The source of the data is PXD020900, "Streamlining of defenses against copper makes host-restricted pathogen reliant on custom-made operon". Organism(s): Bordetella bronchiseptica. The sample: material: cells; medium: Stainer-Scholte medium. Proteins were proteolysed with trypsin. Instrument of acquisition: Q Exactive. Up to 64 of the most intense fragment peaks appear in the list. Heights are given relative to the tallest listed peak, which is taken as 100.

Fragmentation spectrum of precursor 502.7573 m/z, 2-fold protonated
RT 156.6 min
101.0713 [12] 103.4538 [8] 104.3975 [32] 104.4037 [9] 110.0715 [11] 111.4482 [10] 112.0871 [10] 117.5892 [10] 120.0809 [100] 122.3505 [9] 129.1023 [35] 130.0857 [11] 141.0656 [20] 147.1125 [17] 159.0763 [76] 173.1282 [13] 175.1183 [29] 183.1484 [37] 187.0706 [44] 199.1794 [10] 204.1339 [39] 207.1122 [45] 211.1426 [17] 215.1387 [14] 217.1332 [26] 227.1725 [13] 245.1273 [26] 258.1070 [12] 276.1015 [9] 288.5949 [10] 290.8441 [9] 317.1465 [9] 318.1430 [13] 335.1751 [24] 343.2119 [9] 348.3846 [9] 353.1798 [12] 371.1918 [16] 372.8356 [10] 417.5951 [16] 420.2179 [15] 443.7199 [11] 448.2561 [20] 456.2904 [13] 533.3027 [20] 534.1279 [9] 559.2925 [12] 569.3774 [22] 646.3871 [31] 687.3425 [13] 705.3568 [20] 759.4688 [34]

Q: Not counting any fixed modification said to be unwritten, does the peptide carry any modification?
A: None.

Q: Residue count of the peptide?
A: Residue count: 9.

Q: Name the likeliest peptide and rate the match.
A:
* DALEQLMGK (confidence 99%)

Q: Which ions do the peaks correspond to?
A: 101.0713 (imm(Q)), 129.1023 (y1-H2O), 130.0857 (y1-NH3), 147.1125 (y1), 159.0763 (a2), 187.0706 (b2), 204.1339 (y2), 318.1430 (y3-NH3), 335.1751 (y3), 353.1798 (y6 2+), 371.1918 (LEQ internal), 448.2561 (y4), 559.2925 (y5-NH3), 687.3425 (y6-H2O), 705.3568 (y6)
Likely co-fragmented peptide: FPIILTSGR/2 at m/z 502.30, with 175.1183 (y1), 245.1273 (b2), 420.2179 (y4), 533.3027 (y5), 646.3871 (y6), 759.4688 (y7)